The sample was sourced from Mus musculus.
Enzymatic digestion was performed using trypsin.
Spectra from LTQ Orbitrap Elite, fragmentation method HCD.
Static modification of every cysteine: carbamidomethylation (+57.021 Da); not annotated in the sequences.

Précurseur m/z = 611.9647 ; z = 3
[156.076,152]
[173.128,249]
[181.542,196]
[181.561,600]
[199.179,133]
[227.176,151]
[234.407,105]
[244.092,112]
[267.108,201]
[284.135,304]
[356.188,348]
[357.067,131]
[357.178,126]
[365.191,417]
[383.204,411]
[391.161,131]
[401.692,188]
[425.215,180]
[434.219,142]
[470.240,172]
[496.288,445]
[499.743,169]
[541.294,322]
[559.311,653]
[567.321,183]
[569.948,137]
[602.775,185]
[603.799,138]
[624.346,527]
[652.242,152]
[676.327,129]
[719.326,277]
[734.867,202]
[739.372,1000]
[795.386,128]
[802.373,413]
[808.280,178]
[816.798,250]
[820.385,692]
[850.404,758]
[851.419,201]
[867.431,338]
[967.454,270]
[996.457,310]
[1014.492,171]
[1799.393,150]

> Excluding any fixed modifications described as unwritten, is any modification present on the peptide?
No modification to report.

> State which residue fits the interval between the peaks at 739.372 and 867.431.
For a gap of 128.059, the match is glutamine (Q), with residue mass 128.059.

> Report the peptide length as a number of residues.
It has 16 residues.

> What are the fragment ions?
y(1) +H at 156.08, y(2) +Q at 284.14, y(3) +V at 383.20, y(4) +L at 496.29, y(5) +A at 567.32, y(6) +G at 624.35, y(7) +D at 739.37, y(8) +Q at 867.43, y(8)++ at 434.22, y(9) +F at 1014.49, b(5) at 559.31, b(7) +CT at 820.39, b(8) +F at 967.45, y(2)-NH3 at 267.11, y(3)-H2O at 365.19, y(8)-NH3 at 850.40, y(8)-H2O++ at 425.22, b(5)-H2O at 541.29, b(7)-H2O at 802.37, b(7)-H2O++ at 401.69, internal-QD at 244.09, internal-DGAL at 357.18, internal-FQD at 391.16

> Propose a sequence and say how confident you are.
KTETVCTFQDGALVQH
ID confidence: very strong, 99%

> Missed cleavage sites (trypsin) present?
The missed-cleavage count is 1, with no cut after K1.

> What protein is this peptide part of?
Fatty acid-binding protein 5 (Fabp5, Q05816), residues 82 to 97.